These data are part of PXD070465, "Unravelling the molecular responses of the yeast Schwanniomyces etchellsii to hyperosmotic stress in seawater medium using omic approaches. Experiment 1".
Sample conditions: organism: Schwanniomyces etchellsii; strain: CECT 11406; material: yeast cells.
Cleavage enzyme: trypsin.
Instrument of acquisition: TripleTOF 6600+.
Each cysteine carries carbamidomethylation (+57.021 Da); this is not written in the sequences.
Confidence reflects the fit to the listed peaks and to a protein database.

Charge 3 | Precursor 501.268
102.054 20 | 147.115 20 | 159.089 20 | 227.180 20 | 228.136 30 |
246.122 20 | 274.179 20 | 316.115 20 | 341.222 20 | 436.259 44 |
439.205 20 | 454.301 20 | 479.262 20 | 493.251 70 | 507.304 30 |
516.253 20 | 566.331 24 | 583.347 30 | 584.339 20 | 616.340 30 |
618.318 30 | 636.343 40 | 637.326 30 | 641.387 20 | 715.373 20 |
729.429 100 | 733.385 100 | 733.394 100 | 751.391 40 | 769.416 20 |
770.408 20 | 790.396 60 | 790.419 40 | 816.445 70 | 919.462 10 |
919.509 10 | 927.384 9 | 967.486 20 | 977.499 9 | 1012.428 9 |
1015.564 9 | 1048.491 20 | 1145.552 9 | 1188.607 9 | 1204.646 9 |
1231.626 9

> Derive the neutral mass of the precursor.
1500.782 Da, where the mass equals 3 times (m/z − 1.00728).

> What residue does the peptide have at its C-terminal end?
The residue is lysine (K).

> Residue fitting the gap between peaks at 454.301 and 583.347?
For a gap of 129.046, the match is glutamate (E), with residue mass 129.043.

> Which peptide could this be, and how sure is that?
QVLLEEGPEAFAAK [99%]

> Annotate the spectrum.
y7+: 733.39
y4+: 436.26
y6+: 636.34
b7-H2O+: 751.39
y8+: 790.42
b2+: 228.14
y5+: 507.30
b5+: 583.35
y6-H2O+: 618.32
b5-NH3+: 566.33
E immonium: 102.05
y1+: 147.12
internal EEG: 316.12
b3+: 341.22
b4+: 454.30
internal PEAFA: 516.25
y7-H2O+: 715.37
b7+: 769.42
y10+: 1048.49
y9+: 919.46
b9-H2O+: 977.50

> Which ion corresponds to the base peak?
The ion at m/z 733.385 is y7+, corresponding to the last 7 residues (PEAFAAK), charge 1+.